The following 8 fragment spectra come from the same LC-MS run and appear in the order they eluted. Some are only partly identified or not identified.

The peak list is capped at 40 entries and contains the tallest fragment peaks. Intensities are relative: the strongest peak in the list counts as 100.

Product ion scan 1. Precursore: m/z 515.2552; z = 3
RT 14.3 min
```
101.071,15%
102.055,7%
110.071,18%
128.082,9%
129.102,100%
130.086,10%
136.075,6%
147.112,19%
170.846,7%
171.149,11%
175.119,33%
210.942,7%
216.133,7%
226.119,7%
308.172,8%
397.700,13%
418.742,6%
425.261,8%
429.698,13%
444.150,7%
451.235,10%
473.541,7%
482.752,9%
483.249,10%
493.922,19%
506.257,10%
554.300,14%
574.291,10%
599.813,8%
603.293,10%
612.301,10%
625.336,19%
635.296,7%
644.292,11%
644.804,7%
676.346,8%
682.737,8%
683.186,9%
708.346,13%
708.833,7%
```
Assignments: 101.07 [a2], 102.06 [immonium E], 110.07 [immonium H], 175.12 [y1], 425.26 [y3], 493.92 [precursor-CH4SO+++], 506.26 [y8-H2O++], 554.30 [y4], 625.34 [y5], 635.30 [y10-H2O++], 644.29 [b6], 676.35 [y11-CH4SO++], 708.35 [y11++]
Proposed peptide: GAKEEEM(ox)KAELHR
ID confidence: 0.85
Next best: something else [0.15]
Molecular formula: C63H106N20O23S
Theoretical neutral mass: 1542.7460 Da
Share of listed intensity explained: 35%
Neutral mass: 1542.744 Da

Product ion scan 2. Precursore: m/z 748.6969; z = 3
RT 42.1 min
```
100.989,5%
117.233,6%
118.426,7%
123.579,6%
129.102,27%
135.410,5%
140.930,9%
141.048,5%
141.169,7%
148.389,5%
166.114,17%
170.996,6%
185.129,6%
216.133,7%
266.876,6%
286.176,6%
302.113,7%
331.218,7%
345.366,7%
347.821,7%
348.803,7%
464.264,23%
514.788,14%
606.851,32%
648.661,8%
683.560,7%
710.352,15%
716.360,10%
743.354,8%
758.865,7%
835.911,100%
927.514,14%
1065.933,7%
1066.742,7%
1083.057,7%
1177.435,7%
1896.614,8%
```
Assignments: 166.11 [y2++], 302.11 [b2], 331.22 [y2], 710.35 [y21+++], 758.87 [y15++], 835.91 [y17++]
Proposed peptide: DWGSKPGSGGAATAQNEAIDRR
ID confidence: 0.60
Next best: something else [0.40]
Neutral mass: 2243.069 Da

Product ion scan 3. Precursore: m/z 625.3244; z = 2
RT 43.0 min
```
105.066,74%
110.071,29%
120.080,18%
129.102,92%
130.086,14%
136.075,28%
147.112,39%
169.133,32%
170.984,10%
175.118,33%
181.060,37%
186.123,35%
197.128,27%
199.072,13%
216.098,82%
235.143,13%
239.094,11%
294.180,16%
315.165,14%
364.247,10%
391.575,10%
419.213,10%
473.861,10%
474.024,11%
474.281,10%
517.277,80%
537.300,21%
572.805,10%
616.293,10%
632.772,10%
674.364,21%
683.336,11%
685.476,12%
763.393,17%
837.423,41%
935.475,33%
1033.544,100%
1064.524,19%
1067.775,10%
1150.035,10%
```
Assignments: 110.07 [immonium H], 120.08 [immonium F], 129.10 [y1-H2O], 130.09 [y1-NH3], 136.08 [immonium Y], 147.11 [y1], 169.13 [internal PV-CO], 197.13 [internal PV], 199.07 [b2-NH3], 216.10 [b2], 294.18 [y2], 419.21 [y7++], 517.28 [y9++], 537.30 [y5], 674.36 [y6], 837.42 [y7], 1033.54 [y9]
Proposed peptide: SQPVYHGVSFK at M+1
ID confidence: 0.90
Next best: nothing close
Molecular formula: C58H85N15O16
Theoretical neutral mass: 1247.6299 Da
Share of listed intensity explained: 61%
Neutral mass: 1248.634 Da (M+1 peak)

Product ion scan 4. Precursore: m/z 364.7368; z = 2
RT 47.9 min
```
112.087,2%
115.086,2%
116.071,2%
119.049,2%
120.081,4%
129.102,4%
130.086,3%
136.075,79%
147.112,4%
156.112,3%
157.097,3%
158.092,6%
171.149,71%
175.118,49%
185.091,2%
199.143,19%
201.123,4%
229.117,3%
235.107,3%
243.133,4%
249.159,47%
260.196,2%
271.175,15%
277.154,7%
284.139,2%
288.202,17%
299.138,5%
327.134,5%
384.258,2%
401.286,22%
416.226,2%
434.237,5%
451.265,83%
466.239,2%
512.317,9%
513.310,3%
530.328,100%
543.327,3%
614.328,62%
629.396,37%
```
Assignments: nothing assigned
Proposed peptide: no peptide assigned
Neutral mass: 727.459 Da

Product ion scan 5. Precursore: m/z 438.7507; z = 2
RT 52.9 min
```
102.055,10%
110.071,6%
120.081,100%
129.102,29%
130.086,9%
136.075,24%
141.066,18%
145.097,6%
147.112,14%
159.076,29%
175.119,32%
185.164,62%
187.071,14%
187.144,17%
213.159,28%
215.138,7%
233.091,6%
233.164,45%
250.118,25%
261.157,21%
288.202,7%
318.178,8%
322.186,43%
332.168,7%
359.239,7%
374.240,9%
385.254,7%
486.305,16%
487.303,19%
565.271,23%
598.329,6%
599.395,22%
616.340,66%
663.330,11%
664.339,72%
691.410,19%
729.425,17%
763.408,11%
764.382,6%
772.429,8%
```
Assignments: 102.06 [immonium E], 120.08 [immonium F], 175.12 [y1], 233.16 [a2], 261.16 [b2], 288.20 [y2], 359.24 [y3], 598.33 [y5-H2O], 616.34 [y5], 729.43 [y6]
Proposed peptide: FLEQALR
ID confidence: 0.90
Next best: nothing close
Molecular formula: C40H65N11O11
Theoretical neutral mass: 875.4865 Da
Share of listed intensity explained: 35%
Neutral mass: 875.487 Da

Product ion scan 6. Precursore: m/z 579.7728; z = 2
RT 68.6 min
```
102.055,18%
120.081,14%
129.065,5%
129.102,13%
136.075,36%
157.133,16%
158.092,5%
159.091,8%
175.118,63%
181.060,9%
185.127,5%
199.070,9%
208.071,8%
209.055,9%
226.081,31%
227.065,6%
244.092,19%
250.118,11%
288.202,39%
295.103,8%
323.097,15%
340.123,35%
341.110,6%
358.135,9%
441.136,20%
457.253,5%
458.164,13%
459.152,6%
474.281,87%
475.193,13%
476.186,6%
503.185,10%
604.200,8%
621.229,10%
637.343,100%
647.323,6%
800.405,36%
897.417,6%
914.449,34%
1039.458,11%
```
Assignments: 102.06 [a1], 136.08 [immonium Y], 158.09 [y1-NH3], 159.09 [immonium W], 175.12 [y1], 226.08 [b2-H2O], 227.07 [b2-NH3], 244.09 [b2], 288.20 [y2], 340.12 [b3-H2O], 341.11 [b3-NH3], 358.14 [b3], 457.25 [y3-NH3], 474.28 [y3], 503.19 [b4-H2O], 637.34 [y4], 800.41 [y5], 897.42 [y6-NH3], 914.45 [y6]
Proposed peptide: ENNYYWLR at M+1
ID confidence: 0.90
Next best: nothing close
Molecular formula: C54H72N14O15
Theoretical neutral mass: 1156.5302 Da
Share of listed intensity explained: 72%
Neutral mass: 1157.531 Da (M+1 peak)

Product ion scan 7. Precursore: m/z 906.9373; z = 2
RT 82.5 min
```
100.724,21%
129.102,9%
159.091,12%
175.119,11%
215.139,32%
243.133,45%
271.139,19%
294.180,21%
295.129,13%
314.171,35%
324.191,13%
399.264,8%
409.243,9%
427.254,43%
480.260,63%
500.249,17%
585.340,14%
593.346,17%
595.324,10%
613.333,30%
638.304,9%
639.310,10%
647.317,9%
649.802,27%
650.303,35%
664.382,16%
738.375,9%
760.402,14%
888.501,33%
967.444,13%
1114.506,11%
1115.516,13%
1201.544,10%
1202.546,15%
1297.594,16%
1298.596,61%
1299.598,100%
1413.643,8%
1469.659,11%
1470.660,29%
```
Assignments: nothing assigned
Proposed peptide: unassigned
Neutral mass: 1811.860 Da

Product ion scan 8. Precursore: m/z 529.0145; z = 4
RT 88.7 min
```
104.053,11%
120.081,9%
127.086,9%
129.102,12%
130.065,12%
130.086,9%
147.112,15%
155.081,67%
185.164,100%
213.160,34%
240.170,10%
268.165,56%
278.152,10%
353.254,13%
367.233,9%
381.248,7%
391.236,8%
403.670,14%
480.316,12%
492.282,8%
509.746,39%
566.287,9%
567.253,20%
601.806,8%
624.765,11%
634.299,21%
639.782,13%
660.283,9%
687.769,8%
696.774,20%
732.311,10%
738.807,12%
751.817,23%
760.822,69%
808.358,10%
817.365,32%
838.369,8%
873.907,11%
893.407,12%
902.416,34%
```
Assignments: nothing assigned
Proposed peptide: no peptide assigned
Neutral mass: 2112.029 Da

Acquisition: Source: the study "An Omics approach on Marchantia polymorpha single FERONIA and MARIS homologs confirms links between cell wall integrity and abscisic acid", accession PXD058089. The material is from Marchantia polymorpha. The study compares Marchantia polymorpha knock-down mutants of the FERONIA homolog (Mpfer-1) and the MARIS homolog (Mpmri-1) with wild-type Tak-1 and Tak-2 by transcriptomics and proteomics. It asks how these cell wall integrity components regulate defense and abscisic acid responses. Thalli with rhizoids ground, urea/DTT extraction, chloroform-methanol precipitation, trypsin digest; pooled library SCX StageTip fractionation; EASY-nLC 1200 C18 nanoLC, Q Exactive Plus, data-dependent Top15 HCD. Enzymatic digestion was performed using trypsin. Acquisition: HCD on Q Exactive Plus.